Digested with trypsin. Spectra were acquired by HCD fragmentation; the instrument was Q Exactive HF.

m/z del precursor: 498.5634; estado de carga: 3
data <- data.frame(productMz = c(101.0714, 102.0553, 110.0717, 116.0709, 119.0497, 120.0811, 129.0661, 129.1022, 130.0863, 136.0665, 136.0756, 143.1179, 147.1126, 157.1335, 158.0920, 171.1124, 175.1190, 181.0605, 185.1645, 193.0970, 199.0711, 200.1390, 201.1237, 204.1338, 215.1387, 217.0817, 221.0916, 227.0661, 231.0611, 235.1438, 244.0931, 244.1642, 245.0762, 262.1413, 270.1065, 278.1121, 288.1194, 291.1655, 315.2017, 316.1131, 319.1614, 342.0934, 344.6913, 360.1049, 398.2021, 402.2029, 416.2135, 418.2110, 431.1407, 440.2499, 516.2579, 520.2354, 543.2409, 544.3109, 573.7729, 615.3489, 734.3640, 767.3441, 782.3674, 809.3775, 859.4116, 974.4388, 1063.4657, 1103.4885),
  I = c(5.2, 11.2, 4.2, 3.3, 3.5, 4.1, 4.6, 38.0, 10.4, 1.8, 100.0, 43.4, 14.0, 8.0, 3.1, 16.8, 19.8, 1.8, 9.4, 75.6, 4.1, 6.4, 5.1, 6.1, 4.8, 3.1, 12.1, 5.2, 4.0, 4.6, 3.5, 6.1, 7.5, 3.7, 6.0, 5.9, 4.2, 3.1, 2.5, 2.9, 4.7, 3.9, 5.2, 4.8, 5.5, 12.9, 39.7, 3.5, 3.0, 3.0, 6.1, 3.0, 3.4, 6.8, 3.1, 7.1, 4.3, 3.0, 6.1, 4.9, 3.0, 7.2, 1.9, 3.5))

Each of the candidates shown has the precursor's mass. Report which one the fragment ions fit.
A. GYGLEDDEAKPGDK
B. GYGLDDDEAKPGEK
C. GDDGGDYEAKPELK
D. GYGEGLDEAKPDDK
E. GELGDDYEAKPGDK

Select A (GYGLEDDEAKPGDK).

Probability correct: 0.99
Assignments:
ion	m/z
imm E	102.0553
y1-H2O+	129.1022
y1-NH3+	130.0863
imm Y	136.0756
internal GL-CO	143.1179
y1+	147.1126
internal GL	171.1124
a2+	193.0970
internal AK	200.1390
internal ED-CO	217.0817
b2+	221.0916
internal ED-H2O	227.0661
internal DD	231.0611
internal ED	245.0762
y2+	262.1413
internal PGD	270.1065
b3+	278.1121
internal DEA	316.1131
y3+	319.1614
internal EDD-H2O	342.0934
internal EDD	360.1049
y4-H2O+	398.2021
y4+	416.2135
internal DDEA	431.1407
b5+	520.2354
y10-H2O++	543.2409
y5+	544.3109
y6+	615.3489
y8+	859.4116
y9+	974.4388
y10+	1103.4885